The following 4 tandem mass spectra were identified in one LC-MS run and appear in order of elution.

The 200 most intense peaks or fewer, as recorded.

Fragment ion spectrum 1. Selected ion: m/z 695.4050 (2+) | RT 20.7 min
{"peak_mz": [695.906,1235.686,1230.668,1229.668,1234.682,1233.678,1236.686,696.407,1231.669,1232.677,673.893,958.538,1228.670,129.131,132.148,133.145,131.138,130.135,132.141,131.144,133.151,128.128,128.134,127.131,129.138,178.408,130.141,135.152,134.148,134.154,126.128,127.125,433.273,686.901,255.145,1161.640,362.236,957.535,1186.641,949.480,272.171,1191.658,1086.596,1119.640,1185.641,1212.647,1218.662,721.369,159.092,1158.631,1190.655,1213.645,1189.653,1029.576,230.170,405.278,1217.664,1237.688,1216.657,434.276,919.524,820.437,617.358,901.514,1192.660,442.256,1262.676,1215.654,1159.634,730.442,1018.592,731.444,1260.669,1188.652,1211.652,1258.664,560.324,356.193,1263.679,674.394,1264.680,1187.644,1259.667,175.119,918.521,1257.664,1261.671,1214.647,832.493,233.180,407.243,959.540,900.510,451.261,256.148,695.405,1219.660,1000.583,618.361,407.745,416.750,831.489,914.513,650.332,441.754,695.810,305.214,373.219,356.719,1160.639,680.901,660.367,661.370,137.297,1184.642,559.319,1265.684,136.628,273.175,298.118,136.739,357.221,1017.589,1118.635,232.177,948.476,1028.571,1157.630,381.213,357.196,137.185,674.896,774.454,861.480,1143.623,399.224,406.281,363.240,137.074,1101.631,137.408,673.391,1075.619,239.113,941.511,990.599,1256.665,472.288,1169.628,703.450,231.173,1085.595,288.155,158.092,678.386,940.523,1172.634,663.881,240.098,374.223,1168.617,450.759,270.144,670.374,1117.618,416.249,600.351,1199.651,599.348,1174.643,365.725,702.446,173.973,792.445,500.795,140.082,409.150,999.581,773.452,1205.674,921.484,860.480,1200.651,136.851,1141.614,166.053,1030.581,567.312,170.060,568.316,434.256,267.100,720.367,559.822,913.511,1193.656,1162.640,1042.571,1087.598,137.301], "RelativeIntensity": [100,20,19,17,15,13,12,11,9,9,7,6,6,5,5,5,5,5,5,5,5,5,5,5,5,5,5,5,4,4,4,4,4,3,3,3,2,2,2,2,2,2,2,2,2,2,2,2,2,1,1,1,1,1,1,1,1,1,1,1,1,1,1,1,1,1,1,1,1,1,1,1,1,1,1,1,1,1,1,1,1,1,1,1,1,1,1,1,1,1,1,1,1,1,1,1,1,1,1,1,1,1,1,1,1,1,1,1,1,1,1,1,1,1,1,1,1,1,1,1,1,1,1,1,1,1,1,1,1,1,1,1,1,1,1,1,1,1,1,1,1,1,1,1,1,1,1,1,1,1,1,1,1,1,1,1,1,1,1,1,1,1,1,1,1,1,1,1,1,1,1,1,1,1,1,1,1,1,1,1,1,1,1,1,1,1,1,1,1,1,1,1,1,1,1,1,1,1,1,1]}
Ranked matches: {"(tmtpro)-GAPSITSVTPR": 0.90}
Elemental formula: C54[13C]7H105N15[15N]2O19
Calculated mass: 1388.7948 Da
What each peak is: tag reporter = 129.131 | tag reporter = 132.148 | tag reporter = 133.145 | tag reporter = 131.138 | tag reporter = 130.135 | tag reporter = 132.141 | tag reporter = 131.144 | tag reporter = 133.151 | tag reporter = 128.128 | tag reporter = 128.134 | tag reporter = 127.131 | tag reporter = 129.138 | tag reporter = 130.141 | tag reporter = 135.152 | tag reporter = 134.148 | tag reporter = 134.154 | tag reporter = 126.128 | tag reporter = 127.125 | b(2) = 433.273 | y(2)-NH3 = 255.145 | b(1) = 362.236 | y(9) = 957.535 | y(2) = 272.171 | a(2) = 405.278 | b(2) 13C = 434.276 | b(4) = 617.358 | b(5) = 730.442 | y(3)-NH3 = 356.193 | y(1) = 175.119 | b(7) = 918.521 | b(7)-H2O = 900.510 | y(2)-NH3 13C = 256.148 | p++ = 695.405 | b(4) 13C = 618.361 | b(6) = 831.489 | tag ion = 305.214 | y(3) = 373.219 | y(6) = 660.367 | y(5) = 559.319 | y(2) 13C = 273.175 | b(8) = 1017.589 | b(9) = 1118.635 | y(10) = 1028.571 | y(3)-NH3 13C = 357.196 | a(2) 13C = 406.281 | b(1) 13C = 363.240 | y(4) = 472.288 | y(1)-NH3 = 158.092 | y(3) 13C = 374.223 | b(4)-H2O = 599.348 | a(5) = 702.446 | b(8)-H2O = 999.581 | y(7) = 773.452 | y(8) = 860.480

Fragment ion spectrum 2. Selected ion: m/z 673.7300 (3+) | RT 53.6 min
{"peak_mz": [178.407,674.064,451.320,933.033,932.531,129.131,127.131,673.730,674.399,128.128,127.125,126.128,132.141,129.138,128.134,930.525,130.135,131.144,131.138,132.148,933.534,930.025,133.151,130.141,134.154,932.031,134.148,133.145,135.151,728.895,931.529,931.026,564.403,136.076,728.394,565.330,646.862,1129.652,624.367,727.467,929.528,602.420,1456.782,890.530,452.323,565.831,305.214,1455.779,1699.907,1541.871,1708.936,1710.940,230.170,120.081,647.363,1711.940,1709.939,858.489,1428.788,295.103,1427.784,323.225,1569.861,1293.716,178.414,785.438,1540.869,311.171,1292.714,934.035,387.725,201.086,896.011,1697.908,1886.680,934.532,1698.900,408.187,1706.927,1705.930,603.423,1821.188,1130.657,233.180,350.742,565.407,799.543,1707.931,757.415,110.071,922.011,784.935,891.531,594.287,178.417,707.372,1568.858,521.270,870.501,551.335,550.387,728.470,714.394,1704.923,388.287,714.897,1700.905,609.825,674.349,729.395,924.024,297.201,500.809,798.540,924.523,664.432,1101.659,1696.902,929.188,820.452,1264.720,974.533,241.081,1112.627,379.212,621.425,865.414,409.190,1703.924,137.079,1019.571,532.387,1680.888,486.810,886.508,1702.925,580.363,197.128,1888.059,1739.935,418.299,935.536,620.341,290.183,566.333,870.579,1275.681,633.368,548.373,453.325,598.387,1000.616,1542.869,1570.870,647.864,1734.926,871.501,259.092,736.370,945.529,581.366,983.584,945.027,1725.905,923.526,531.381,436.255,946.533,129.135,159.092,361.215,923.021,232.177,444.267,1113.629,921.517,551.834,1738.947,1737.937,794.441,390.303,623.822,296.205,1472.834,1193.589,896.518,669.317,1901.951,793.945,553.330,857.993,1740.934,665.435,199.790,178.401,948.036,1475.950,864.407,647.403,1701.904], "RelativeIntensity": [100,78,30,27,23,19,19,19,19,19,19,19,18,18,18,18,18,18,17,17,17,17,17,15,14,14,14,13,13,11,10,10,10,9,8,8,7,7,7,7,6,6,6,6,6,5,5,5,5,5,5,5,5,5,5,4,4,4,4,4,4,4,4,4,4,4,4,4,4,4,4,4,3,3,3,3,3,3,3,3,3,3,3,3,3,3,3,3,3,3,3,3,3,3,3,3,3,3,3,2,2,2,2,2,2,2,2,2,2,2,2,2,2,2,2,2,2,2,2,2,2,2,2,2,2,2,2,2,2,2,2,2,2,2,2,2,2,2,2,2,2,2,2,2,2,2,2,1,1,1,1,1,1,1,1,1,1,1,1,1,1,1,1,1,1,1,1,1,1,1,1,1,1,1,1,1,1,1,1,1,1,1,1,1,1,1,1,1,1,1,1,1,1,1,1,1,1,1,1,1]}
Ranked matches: {"(tmtpro)-SRPELLEYYIK(tmtpro)": 0.99}
Elemental formula: C82[13C]14H153N17[15N]4O25
Calculated mass: 2018.1698 Da
What each peak is: y(1) = 451.320 | tag reporter = 129.131 | tag reporter = 127.131 | p+++ = 673.730 | tag reporter = 128.128 | tag reporter = 127.125 | tag reporter = 126.128 | tag reporter = 132.141 | tag reporter = 129.138 | tag reporter = 128.134 | tag reporter = 130.135 | tag reporter = 131.144 | tag reporter = 131.138 | tag reporter = 132.148 | tag reporter = 133.151 | tag reporter = 130.141 | tag reporter = 134.154 | tag reporter = 134.148 | tag reporter = 133.145 | tag reporter = 135.151 | b(9)++ 13C = 728.895 | y(2) = 564.403 | Y immonium = 136.076 | b(9)++ = 728.394 | b(7)++ = 565.330 | b(8)++ = 646.862 | b(7) = 1129.652 | y(3) = 727.467 | b(9) 13C = 1456.782 | y(4) = 890.530 | y(1) 13C = 452.323 | b(7)++ 13C = 565.831 | tag ion = 305.214 | b(9) = 1455.779 | a(10) 13C = 1541.871 | b(8)++ 13C = 647.363 | a(9) 13C = 1428.788 | a(9) = 1427.784 | b(10) 13C = 1569.861 | b(8) 13C = 1293.716 | b(10)++ 13C = 785.438 | a(10) = 1540.869 | b(8) = 1292.714 | b(4)++ = 387.725 | b(7) 13C = 1130.657 | y(2) 13C = 565.407 | b(4)-NH3 = 757.415 | b(10)++ = 784.935 | y(4) 13C = 891.531 | b(10) = 1568.858 | b(5)-NH3 = 870.501 | y(3) 13C = 728.470 | b(9)++ 13C2 = 729.395 | b(6)++ = 500.809 | a(7) = 1101.659 | a(8) = 1264.720 | b(7)-NH3 = 1112.627 | b(4)-NH3++ = 379.212 | Y immonium 13C = 137.079 | y(5) = 1019.571 | b(7)++ 13C2 = 566.333 | b(8)-NH3 = 1275.681 | y(1) 13C2 = 453.325 | b(6) = 1000.616 | a(10) 13C2 = 1542.869 | b(10) 13C2 = 1570.870 | b(8)++ 13C2 = 647.864 | b(5)-NH3 13C = 871.501 | b(6)-NH3 = 983.584 | tag reporter = 129.135 | b(5)++ = 444.267 | b(7)-NH3 13C = 1113.629

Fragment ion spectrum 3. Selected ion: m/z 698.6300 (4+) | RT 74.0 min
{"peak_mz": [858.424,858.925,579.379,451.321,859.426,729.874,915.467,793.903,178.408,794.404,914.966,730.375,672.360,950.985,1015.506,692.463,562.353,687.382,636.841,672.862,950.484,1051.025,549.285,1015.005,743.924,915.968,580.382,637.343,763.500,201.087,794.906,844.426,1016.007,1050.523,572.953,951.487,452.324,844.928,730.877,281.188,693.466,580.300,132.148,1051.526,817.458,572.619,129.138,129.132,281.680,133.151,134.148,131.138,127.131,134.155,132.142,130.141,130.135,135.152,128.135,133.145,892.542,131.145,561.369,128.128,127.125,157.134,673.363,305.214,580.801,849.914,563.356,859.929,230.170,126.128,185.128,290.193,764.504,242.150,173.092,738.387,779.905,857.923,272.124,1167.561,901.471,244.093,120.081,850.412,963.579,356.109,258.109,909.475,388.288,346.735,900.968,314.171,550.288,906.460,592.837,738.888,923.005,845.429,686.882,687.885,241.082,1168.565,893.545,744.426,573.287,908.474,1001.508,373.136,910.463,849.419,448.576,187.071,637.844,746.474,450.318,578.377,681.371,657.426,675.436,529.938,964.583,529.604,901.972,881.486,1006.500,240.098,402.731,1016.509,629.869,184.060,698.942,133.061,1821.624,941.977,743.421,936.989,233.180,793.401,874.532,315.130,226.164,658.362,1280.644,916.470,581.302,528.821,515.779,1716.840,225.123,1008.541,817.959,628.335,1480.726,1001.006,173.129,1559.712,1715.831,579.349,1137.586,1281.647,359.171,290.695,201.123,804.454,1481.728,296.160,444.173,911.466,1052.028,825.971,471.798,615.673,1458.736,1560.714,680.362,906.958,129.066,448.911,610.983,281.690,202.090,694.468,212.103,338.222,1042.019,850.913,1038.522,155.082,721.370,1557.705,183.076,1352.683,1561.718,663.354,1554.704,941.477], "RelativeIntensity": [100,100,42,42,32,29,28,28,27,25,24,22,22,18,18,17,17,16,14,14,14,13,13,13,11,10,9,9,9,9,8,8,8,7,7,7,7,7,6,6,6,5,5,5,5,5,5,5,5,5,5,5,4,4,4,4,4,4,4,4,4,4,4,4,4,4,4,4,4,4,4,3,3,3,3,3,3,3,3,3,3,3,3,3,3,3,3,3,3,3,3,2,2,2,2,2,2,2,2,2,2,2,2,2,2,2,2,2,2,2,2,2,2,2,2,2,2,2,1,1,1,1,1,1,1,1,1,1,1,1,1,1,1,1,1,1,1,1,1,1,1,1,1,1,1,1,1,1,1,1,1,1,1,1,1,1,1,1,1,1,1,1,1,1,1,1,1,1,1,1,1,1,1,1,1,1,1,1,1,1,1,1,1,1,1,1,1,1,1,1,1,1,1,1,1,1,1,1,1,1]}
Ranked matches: {"(tmtpro)-EDVRPEEIADQELAEALQK(tmtpro)": 0.99}
Elemental formula: C108[13C]14H201N27[15N]4O42
Calculated mass: 2790.4896 Da
What each peak is: b(12)++ = 858.424 | b(12)++ 13C = 858.925 | y(2) = 579.379 | y(1) = 451.321 | b(12)++ 13C2 = 859.426 | b(10)++ = 729.874 | b(13)++ 13C = 915.467 | b(11)++ = 793.903 | b(11)++ 13C = 794.404 | b(13)++ = 914.966 | b(10)++ 13C = 730.375 | b(9)++ = 672.360 | b(14)++ 13C = 950.985 | b(15)++ 13C = 1015.506 | y(3) = 692.463 | y(2)-NH3 = 562.353 | b(8)++ = 636.841 | b(9)++ 13C = 672.862 | b(14)++ = 950.484 | b(16)++ 13C = 1051.025 | b(2) = 549.285 | b(15)++ = 1015.005 | b(13)++ 13C2 = 915.968 | y(2) 13C = 580.382 | b(8)++ 13C = 637.343 | y(4) = 763.500 | AE internal = 201.087 | b(11)++ 13C2 = 794.906 | b(15)++ 13C2 = 1016.007 | b(16)++ = 1050.523 | b(14)++ 13C2 = 951.487 | y(1) 13C = 452.324 | b(10)++ 13C2 = 730.877 | y(3) 13C = 693.466 | b(7)++ = 580.300 | tag reporter = 132.148 | b(16)++ 13C2 = 1051.526 | tag reporter = 129.138 | tag reporter = 129.132 | y(2)-NH3++ = 281.680 | tag reporter = 133.151 | tag reporter = 134.148 | tag reporter = 131.138 | tag reporter = 127.131 | tag reporter = 134.155 | tag reporter = 132.142 | tag reporter = 130.141 | tag reporter = 130.135 | tag reporter = 135.152 | tag reporter = 128.135 | tag reporter = 133.145 | y(5) = 892.542 | tag reporter = 131.145 | y(2)-H2O = 561.369 | tag reporter = 128.128 | tag reporter = 127.125 | IA-CO internal = 157.134 | b(9)++ 13C2 = 673.363 | tag ion = 305.214 | b(7)++ 13C = 580.801 | b(12)-NH3++ = 849.914 | y(2)-NH3 13C = 563.356 | b(12)++ 13C3 = 859.929 | tag reporter = 126.128 | IA internal = 185.128 | y(2)++ = 290.193 | y(4) 13C = 764.504 | LQ internal = 242.150 | AE-CO internal = 173.092 | AEA internal = 272.124 | DQ internal = 244.093 | b(12)-NH3++ 13C = 850.412 | y(6) = 963.579 | QE internal = 258.109 | y(3)++ = 346.735 | EIA internal = 314.171 | b(2) 13C = 550.288 | b(13)-NH3++ = 906.460 | y(5) 13C = 893.545 | DQE internal = 373.136 | b(12)-H2O++ = 849.419 | AD internal = 187.071 | b(8)++ 13C2 = 637.844 | y(4)-NH3 = 746.474 | y(3)-NH3 = 675.436 | y(6) 13C = 964.583 | y(13)++ = 881.486 | b(15)-NH3++ = 1006.500 | QE-H2O internal = 240.098 | b(4)++ = 402.731 | b(15)++ 13C3 = 1016.509 | b(14)-NH3++ = 941.977 | y(14)-H2O++ = 936.989 | y(5)-H2O = 874.532 | ADQ internal = 315.130 | y(1)++ = 226.164 | b(13)++ 13C3 = 916.470 | b(7)++ 13C2 = 581.302 | b(6)++ = 515.779 | b(12) 13C = 1716.840 | b(12) = 1715.831 | y(2)++ 13C = 290.695 | b(4) = 804.454 | EIA-H2O internal = 296.160 | ADQE internal = 444.173 | b(16)++ 13C3 = 1052.028 | b(10) = 1458.736 | b(13)-NH3++ 13C = 906.958 | AE internal 13C = 202.090 | y(3) 13C2 = 694.468 | y(3)-NH3++ = 338.222 | b(16)-NH3++ = 1042.019 | b(12)-NH3++ 13C2 = 850.913 | AE-H2O internal = 183.076 | b(9)-H2O++ = 663.354 | b(14)-H2O++ = 941.477

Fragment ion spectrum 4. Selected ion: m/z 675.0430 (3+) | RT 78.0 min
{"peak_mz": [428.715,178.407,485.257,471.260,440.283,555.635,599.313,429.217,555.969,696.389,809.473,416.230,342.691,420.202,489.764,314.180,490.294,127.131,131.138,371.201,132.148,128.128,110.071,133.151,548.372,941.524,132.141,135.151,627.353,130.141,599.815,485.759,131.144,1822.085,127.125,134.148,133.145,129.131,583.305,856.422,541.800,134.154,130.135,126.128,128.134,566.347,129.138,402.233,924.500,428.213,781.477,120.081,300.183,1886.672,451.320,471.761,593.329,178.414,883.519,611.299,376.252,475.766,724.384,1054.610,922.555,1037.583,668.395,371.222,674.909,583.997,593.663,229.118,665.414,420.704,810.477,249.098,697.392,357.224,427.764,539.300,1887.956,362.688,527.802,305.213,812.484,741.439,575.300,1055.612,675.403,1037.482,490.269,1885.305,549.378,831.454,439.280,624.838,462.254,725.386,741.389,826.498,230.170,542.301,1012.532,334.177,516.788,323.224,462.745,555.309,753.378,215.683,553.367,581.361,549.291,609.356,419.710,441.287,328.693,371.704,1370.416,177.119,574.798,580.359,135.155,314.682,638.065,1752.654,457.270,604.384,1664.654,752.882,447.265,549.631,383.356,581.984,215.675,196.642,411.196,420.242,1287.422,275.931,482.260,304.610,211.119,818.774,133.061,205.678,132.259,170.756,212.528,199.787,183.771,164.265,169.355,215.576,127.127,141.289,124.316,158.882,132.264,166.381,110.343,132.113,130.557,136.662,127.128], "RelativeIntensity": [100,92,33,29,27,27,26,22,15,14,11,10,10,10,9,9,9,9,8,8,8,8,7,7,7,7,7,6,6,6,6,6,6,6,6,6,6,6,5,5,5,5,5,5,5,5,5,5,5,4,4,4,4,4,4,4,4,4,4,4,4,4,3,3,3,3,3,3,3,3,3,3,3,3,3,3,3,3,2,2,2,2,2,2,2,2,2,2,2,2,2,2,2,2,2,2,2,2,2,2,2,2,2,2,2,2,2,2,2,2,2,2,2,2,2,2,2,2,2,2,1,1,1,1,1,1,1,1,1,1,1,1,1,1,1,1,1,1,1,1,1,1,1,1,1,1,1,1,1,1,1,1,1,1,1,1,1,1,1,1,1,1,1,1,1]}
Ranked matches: {"(tmtpro)-IYLSC(cam)LEELM(ox)K(tmtpro)": 0.85}
Elemental formula: C78[13C]14H153N15[15N]4O26S2
Calculated mass: 2022.1027 Da
What each peak is: y(5)++ = 485.257 | tag reporter = 127.131 | tag reporter = 131.138 | tag reporter = 132.148 | tag reporter = 128.128 | tag reporter = 133.151 | b(5) = 941.524 | tag reporter = 132.141 | tag reporter = 135.151 | tag reporter = 130.141 | y(5)++ 13C = 485.759 | tag reporter = 131.144 | tag reporter = 127.125 | tag reporter = 134.148 | tag reporter = 133.145 | tag reporter = 129.131 | y(6)++ = 541.800 | tag reporter = 134.154 | tag reporter = 130.135 | tag reporter = 126.128 | tag reporter = 128.134 | tag reporter = 129.138 | b(4) = 781.477 | y(1) = 451.320 | b(6) = 1054.610 | tag ion = 305.213 | b(6) 13C = 1055.612 | y(6)++ 13C = 542.301 | a(2) = 553.367 | b(2) = 581.361 | tag reporter = 135.155 | tag reporter = 127.127 | tag reporter = 127.128

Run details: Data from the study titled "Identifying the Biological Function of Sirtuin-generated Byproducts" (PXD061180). Taxonomy: Homo sapiens. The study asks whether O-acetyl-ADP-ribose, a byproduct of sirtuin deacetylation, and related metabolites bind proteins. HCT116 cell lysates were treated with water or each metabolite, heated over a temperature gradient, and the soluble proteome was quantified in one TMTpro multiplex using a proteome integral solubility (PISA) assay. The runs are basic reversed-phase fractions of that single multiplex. HCT116 NP-40 lysates treated 30 min with 1 mM metabolite or water, heated 48-58 °C, soluble fraction pooled, SP3 trypsin/LysC digestion, TMTpro labelling, basic RP fractionation (12 fractions), nanoLC-MS/MS on Orbitrap Fusion Lumos, HCD MS2. Sample conditions: strain: HCT116; material: cell lysate; extract: soluble fraction after 48-58 °C heat gradient; multiplexed treatments: water control, O-acetyl-ADP-ribose, ADP-ribose, nicotinamide, NAD, AMP (1 mM each). The peptides result from digestion with trypsin. MS/MS on Orbitrap Fusion Lumos, fragmentation by HCD.